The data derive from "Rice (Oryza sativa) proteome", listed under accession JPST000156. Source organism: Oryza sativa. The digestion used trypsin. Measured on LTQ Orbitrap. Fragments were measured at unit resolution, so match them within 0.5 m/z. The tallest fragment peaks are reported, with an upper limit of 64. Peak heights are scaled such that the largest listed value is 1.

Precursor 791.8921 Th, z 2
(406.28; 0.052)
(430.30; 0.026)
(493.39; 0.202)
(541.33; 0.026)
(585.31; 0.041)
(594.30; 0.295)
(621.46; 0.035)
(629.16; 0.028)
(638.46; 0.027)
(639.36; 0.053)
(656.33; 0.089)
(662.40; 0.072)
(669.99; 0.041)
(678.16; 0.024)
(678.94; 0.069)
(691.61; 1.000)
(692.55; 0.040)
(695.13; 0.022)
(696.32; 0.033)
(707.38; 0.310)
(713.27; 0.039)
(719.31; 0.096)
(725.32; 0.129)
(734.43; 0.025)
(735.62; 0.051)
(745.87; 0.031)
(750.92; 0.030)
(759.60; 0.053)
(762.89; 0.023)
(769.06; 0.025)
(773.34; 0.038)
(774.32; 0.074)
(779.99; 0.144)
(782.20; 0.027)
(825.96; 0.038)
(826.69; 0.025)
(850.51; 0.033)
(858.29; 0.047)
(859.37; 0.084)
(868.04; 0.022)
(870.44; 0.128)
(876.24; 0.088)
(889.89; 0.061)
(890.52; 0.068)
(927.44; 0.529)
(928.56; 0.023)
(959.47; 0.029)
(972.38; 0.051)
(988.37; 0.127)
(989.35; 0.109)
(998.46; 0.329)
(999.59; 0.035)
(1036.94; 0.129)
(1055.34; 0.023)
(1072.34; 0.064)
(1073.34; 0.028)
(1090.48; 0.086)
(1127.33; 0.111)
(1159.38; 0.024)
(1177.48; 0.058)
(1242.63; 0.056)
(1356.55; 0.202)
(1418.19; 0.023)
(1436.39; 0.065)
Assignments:
406.28 → y3
493.39 → y4
585.31 → b5
594.30 → y5
639.36 → b6-NH3
656.33 → b6
678.94 → y12^2+
696.32 → b7-NH3
707.38 → y6
713.27 → b7
858.29 → b8-H2O
859.37 → b8-NH3
870.44 → y7
876.24 → b8
927.44 → y8
928.56 → y8 13C
972.38 → b9-NH3
998.46 → y9
999.59 → y9 13C
1090.48 → b10
1127.33 → y10
1177.48 → b11
1242.63 → y11
1356.55 → y12
Best hit: ILNDEAGYLTSC(cam)VK - confident
Modified residues: carbamidomethylation on C12
Molecular formula: C68H111N17O24S
Theoretical neutral mass: 1581.7709 Da
Mass error: -0.8 ppm
Measured neutral mass: 1581.770 Da